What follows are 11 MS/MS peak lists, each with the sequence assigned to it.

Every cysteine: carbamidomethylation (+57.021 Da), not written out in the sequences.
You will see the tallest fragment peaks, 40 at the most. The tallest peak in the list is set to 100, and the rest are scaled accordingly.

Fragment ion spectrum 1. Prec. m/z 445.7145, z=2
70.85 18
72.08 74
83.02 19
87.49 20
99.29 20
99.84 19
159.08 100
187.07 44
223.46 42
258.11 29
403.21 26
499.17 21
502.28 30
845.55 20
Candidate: DAAMVPMR
ID confidence: high
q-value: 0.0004 | Protein's organism: Sordaria macrospora | Order taken from the database: D1-A2, P6-R8
Interpreted peaks:
y3 403.21
y4 502.28
b2 187.07
b3 258.11
a2 159.08
imm V 72.08

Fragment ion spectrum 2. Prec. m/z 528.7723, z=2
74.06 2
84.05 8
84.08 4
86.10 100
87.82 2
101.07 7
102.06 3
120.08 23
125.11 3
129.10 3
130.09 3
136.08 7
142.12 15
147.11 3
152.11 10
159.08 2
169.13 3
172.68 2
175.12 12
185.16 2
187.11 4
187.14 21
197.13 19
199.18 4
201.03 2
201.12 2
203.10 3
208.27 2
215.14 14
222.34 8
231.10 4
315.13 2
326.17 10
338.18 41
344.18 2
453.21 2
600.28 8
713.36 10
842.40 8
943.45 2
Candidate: LTELFDYR
ID confidence: high
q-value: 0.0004 | Protein's organism: Sordaria macrospora | Order taken from the database: none
Interpreted peaks:
y1 175.12
y2 338.18
y3 453.21
y4 600.28
y5 713.36
y6 842.40
y7 943.45
b2 215.14
b3 344.18
b2-H2O 197.13
b3-H2O 326.17
a2 187.14
TE-CO internal 203.10
TE internal 231.10
imm T 74.06
imm E-H2O 84.05
imm L/I 86.10
imm E 102.06
imm F 120.08
imm Y 136.08

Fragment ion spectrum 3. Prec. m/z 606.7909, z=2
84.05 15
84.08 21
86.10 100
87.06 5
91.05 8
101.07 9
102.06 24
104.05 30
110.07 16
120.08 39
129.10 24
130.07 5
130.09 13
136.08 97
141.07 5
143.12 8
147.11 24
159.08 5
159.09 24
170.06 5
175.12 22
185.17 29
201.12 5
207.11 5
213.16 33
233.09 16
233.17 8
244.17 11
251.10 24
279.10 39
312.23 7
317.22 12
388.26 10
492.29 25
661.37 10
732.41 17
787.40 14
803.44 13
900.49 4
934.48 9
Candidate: YDMAACIAGLK
ID confidence: high
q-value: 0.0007 | Protein's organism: Sordaria macrospora | Order taken from the database: Y1-D2, C6-I7, G9-L10
Interpreted peaks:
y1 147.11
y3 317.22
y4 388.26
y6 661.37
y7 732.41
y8 803.44
y9 934.48
b2 279.10
y1-H2O 129.10
y1-NH3 130.09
a2 251.10
imm K-NH3 84.08
imm L/I 86.10
imm M 104.05
imm Y 136.08

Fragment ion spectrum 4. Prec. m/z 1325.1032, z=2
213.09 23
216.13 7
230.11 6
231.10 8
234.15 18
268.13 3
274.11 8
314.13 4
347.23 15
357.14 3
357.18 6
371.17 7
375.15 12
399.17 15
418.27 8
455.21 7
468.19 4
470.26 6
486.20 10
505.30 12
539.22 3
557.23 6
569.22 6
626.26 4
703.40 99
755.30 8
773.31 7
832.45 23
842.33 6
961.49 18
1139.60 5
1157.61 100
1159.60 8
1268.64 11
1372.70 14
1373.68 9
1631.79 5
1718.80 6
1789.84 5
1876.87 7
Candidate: SGETPDWSASMQSQPVEEPTSALSK
ID confidence: high
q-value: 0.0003 | Protein's organism: Sordaria macrospora | Order taken from the database: S1-E3, P5-W7, M11-Q12, S13-Q14, P15-V16, P19-T20, S24-K25
Interpreted peaks:
y2 234.15
y3 347.23
y4 418.27
y5 505.30
y7 703.40
y8 832.45
y9 961.49
y11 1157.61
y13 1372.70
y15 1631.79
y16 1718.80
y17 1789.84
y18 1876.87
b3 274.11
b4 375.15
b7 773.31
y2-H2O 216.13
y11-H2O 1139.60
y12-NH3 1268.64
b4-H2O 357.14
b6-H2O 569.22
b7-H2O 755.30
b8-H2O 842.33
PD internal 213.09
ET internal 231.10
TPD internal 314.13
PDW internal 399.17
PVEE internal 455.21
PTSAL internal 470.26
PDWS internal 486.20
PDWSA internal 557.23

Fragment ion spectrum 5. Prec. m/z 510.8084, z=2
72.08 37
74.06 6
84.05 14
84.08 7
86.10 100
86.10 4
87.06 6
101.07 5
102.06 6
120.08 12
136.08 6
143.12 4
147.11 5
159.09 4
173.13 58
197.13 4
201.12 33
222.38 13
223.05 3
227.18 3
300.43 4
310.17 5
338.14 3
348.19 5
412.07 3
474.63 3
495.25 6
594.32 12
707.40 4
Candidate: SLLLVFGGSK
ID confidence: high
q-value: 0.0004 | Protein's organism: Sordaria macrospora | Order taken from the database: S1-L2, G7-S9
Interpreted peaks:
y1 147.11
y4 348.19
y5 495.25
y6 594.32
y7 707.40
b2 201.12
a2 173.13
LL internal 227.18
imm V 72.08
imm K-NH3 84.08
imm L/I 86.10
imm F 120.08

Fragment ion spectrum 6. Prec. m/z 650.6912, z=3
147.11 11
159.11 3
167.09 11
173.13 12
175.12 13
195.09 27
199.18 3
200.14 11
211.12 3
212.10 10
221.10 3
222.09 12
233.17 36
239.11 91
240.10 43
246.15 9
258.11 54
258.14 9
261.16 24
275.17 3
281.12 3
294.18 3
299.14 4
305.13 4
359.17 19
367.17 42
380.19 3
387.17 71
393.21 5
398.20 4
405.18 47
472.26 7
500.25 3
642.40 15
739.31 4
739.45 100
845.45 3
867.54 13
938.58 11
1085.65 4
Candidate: THQPGGSVTFAKPPVIASR
ID confidence: fairly high
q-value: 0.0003 | Protein's organism: Sordaria macrospora | Order taken from the database: T1-H2, P4-T9, P14-S18
Interpreted peaks:
y1 175.12
y6 642.40
y7 739.45
y8 867.54
y9 938.58
y10 1085.65
b2 239.11
b3 367.17
b2-H2O 221.10
b6-NH3^2+ 281.12
a2 211.12
PGG internal 212.10
PPV internal 294.18
PGGS internal 299.14
PGGSV internal 398.20

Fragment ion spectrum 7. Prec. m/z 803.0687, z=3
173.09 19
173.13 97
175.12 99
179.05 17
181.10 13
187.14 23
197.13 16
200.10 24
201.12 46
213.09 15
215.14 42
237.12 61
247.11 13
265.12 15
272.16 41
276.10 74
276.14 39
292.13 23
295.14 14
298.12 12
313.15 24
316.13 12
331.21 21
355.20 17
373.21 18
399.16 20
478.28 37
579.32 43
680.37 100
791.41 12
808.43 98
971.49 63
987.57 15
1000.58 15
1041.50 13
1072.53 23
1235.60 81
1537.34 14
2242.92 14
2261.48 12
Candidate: SAITAAQWETIYTYQTTFGVR
ID confidence: high
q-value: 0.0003 | Protein's organism: Sordaria macrospora | Order taken from the database: S1-I3, A5-I11, G19-V20
Interpreted peaks:
y1 175.12
y3 331.21
y4 478.28
y5 579.32
y6 680.37
y7 808.43
y8 971.49
y9 1072.53
y10 1235.60
b3 272.16
b4 373.21
y7-NH3 791.41
b4-H2O 355.20
b10-H2O 1041.50
TA internal 173.09
IT-CO internal 187.14
IT-H2O internal 197.13
AQ internal 200.10
IT internal 215.14
YT-CO internal 237.12
YT-H2O internal 247.11
YT internal 265.12
YQ internal 292.13
WE-H2O internal 298.12
WE internal 316.13

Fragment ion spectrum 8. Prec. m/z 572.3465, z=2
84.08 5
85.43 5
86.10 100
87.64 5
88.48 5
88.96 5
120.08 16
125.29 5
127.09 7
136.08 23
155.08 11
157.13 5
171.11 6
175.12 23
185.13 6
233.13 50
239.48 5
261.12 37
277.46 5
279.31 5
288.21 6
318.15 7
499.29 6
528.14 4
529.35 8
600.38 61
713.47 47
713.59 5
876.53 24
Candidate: LGPYLAQLLR
ID confidence: high
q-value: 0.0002 | Protein's organism: Sordaria macrospora | Order taken from the database: L1-G2, Q7-L8
Interpreted peaks:
y1 175.12
y2 288.21
y4 529.35
y5 600.38
y6 713.47
y7 876.53
b2 171.11
GP-CO internal 127.09
GP internal 155.08
LA-CO internal 157.13
LA internal 185.13
PY-CO internal 233.13
PY internal 261.12
GPY internal 318.15
imm L/I 86.10
imm Y 136.08

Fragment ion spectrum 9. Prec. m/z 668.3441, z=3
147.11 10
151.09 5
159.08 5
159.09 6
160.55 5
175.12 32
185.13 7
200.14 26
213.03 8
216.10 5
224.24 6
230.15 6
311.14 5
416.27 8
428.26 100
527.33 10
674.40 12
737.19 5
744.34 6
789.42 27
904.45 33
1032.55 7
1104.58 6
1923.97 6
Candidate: KTGVEGGDGVAKDDFVPVGR
ID confidence: fairly high
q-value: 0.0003 | Protein's organism: Sordaria macrospora | Order taken from the database: K1-T2, G3-D8, G9-A11, P17-G19
Interpreted peaks:
y1 175.12
y4 428.26
y5 527.33
y6 674.40
y7 789.42
y8 904.45
y9 1032.55
b2 230.15
b8 744.34
TG internal 159.08
AK internal 200.14

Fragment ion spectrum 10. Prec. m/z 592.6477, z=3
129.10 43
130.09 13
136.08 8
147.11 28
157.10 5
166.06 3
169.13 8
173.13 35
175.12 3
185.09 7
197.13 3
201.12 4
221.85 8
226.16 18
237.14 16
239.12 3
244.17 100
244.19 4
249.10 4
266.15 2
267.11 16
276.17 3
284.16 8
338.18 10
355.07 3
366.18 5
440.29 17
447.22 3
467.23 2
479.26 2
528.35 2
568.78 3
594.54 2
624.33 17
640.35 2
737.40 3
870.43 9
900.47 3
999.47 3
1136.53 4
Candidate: TVHETEALRPSDPVPK
ID confidence: fairly high
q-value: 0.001 | Protein's organism: Sordaria macrospora | Order taken from the database: T1-V2, T5-D12, P13-V14
Interpreted peaks:
y1 147.11
y2 244.17
y4 440.29
b2 201.12
b3 338.18
b4 467.23
y1-H2O 129.10
y1-NH3 130.09
y2-H2O 226.16
a2 173.13
PS-CO internal 157.10
PV-CO internal 169.13
PS internal 185.09
PV internal 197.13
VH internal 237.14
HE-CO internal 239.12
HE-H2O internal 249.10
HE internal 267.11
VHE internal 366.18

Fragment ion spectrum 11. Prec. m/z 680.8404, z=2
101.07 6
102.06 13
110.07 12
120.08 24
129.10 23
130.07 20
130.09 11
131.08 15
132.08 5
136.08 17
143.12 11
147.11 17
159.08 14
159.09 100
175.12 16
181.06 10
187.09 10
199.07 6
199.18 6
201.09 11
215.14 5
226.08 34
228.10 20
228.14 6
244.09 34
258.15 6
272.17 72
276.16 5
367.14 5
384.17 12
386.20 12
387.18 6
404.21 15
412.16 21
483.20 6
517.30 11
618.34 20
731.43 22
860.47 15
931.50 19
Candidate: ENWAELTLQEK
ID confidence: high
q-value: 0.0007 | Protein's organism: Sordaria macrospora | Order taken from the database: E1-N2
Interpreted peaks:
y1 147.11
y2 276.16
y3 404.21
y4 517.30
y5 618.34
y6 731.43
y7 860.47
y8 931.50
b2 244.09
y1-H2O 129.10
y1-NH3 130.09
y2-H2O 258.15
y3-H2O 386.20
y3-NH3 387.18
b2-H2O 226.08
b3-H2O 412.16
b4-H2O 483.20
a1 102.06
AE internal 201.09
LT internal 215.14
imm Q 101.07
imm W 159.09

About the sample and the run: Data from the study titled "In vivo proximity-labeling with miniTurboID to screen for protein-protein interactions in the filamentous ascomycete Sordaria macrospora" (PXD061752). Organism(s): Sordaria macrospora. Enzyme: trypsin. Measured on Q Exactive HF. The peak lists were processed by MaxQuant, which moves fragments of known charge to their 1+ m/z.